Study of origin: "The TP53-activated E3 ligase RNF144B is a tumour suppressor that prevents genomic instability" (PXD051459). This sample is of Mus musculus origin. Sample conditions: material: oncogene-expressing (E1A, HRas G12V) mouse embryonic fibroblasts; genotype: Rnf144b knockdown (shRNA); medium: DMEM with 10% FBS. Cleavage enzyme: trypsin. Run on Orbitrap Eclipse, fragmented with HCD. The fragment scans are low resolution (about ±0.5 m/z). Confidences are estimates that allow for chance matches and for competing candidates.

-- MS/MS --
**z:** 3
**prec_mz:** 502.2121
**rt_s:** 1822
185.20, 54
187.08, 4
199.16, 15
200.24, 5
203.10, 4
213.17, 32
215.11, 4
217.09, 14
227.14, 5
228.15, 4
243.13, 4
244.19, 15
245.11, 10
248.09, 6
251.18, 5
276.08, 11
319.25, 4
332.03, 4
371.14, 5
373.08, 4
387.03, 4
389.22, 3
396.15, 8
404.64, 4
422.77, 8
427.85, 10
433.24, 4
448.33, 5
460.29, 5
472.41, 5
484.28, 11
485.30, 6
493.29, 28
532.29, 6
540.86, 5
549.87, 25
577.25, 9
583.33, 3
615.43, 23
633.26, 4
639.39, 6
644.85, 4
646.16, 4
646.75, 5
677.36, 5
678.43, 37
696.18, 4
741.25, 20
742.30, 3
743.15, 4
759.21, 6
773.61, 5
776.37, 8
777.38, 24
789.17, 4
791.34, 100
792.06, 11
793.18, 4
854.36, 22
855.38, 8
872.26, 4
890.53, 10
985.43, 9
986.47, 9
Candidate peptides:
1) DC[Carbamidomethyl]MLMSQHEEPK (very strong)
Mods: carbamidomethylation on C2
Molecular formula: C60H97N17O22S3
Mass error: -0.8 ppm
Explained intensity: 27%
Bonds covered: 7 of 11
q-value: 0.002
Neutral mass: 1503.614 Da
Fragment matches:
493.29	y(8)++ or b(8)-H2O++
549.87	y(9)++
615.43	y(10)++
854.36	y(7)
244.19	y(2)
276.08	b(2)
484.28	y(4)-H2O or y(8)-H2O++
427.85	y(7)++
985.43	y(8)
855.38	y(7) 13C
639.39	y(5)
248.09	a(2)
227.14	y(2)-NH3
373.08	y(3)
633.26	b(5)-H2O